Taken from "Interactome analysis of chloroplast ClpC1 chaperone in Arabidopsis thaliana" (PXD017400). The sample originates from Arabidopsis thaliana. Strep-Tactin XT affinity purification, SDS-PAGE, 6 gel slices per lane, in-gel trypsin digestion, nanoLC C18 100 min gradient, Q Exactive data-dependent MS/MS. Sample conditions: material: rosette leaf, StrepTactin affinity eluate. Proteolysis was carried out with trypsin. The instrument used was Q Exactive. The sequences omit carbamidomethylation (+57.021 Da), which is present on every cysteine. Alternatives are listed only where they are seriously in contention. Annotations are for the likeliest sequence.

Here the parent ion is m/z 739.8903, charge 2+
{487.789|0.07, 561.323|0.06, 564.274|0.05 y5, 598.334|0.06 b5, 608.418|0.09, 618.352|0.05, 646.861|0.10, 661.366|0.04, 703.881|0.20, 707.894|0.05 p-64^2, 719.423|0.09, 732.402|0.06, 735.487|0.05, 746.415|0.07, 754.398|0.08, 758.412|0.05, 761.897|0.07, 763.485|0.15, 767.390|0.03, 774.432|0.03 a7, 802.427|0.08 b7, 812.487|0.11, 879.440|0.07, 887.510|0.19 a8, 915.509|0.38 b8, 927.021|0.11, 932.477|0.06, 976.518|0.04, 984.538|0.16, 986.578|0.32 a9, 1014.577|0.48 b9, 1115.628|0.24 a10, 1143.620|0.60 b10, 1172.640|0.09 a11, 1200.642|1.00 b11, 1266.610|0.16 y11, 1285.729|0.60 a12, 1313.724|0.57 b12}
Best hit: VINDRFGIVEGLM[+15.9949] (confidence 0.99)
PTMs: oxidation on M13 | Calculated monoisotopic mass: 1477.7599 Da | Bonds covered: 8 of 12 | Peptide ends: one end was not made by the enzyme | Residues whose order the peaks leave open: V1-I2, N3-R5, F6-G7